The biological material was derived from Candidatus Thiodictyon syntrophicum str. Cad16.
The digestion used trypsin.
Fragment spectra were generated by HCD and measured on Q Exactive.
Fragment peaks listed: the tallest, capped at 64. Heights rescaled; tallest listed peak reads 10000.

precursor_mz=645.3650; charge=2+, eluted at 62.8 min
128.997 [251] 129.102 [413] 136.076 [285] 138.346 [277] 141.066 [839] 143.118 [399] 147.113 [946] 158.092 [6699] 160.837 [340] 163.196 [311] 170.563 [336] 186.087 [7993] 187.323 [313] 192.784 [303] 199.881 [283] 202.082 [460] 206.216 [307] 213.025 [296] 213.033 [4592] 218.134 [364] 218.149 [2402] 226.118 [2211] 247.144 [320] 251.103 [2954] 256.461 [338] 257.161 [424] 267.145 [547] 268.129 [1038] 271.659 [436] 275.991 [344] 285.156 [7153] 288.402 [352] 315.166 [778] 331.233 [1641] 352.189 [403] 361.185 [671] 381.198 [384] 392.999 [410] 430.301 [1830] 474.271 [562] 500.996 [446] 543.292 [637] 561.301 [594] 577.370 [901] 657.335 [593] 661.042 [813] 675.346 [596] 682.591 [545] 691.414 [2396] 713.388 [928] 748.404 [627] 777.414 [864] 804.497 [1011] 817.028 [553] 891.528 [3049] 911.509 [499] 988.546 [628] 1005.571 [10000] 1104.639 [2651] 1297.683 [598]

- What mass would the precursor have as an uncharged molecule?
  Using (m/z − 1.00728) × 2, the mass is 1288.715 Da.

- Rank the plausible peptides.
  #1 NAVNSLNFVIAK [99%]

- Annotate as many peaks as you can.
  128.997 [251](unknown) 129.102 [413](y1-H2O) 136.076 [285](unknown) 138.346 [277](unknown) 141.066 [839](unknown) 143.118 [399](unknown) 147.113 [946](y1) 158.092 [6699](a2) 160.837 [340](unknown) 163.196 [311](unknown) 170.563 [336](unknown) 186.087 [7993](b2) 187.323 [313](unknown) 192.784 [303](unknown) 199.881 [283](unknown) 202.082 [460](int. NS) 206.216 [307](unknown) 213.025 [296](unknown) 213.033 [4592](unknown) 218.134 [364](unknown) 218.149 [2402](y2) 226.118 [2211](unknown) 247.144 [320](int. FV) 251.103 [2954](unknown) 256.461 [338](unknown) 257.161 [424](a3) 267.145 [547](b3-H2O) 268.129 [1038](b3-NH3) 271.659 [436](unknown) 275.991 [344](unknown) 285.156 [7153](b3) 288.402 [352](unknown) 315.166 [778](int. NSL) 331.233 [1641](y3) 352.189 [403](unknown) 361.185 [671](int. NFV) 381.198 [384](unknown) 392.999 [410](unknown) 430.301 [1830](y4) 474.271 [562](int. LNFV) 500.996 [446](unknown) 543.292 [637](unknown) 561.301 [594](unknown) 577.370 [901](y5) 657.335 [593](unknown) 661.042 [813](unknown) 675.346 [596](unknown) 682.591 [545](unknown) 691.414 [2396](y6) 713.388 [928](unknown) 748.404 [627](unknown) 777.414 [864](unknown) 804.497 [1011](y7) 817.028 [553](unknown) 891.528 [3049](y8) 911.509 [499](unknown) 988.546 [628](y9-NH3) 1005.571 [10000](y9) 1104.639 [2651](y10) 1297.683 [598](unknown)

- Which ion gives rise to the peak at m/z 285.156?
  m/z 285.156: b3, the first 3 residues (NAV), charge 1+.

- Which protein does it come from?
  Uncharacterized protein (THSYN_13565, A0A2K8UGV2), residues 30 to 41.

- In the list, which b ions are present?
  b2 and b3.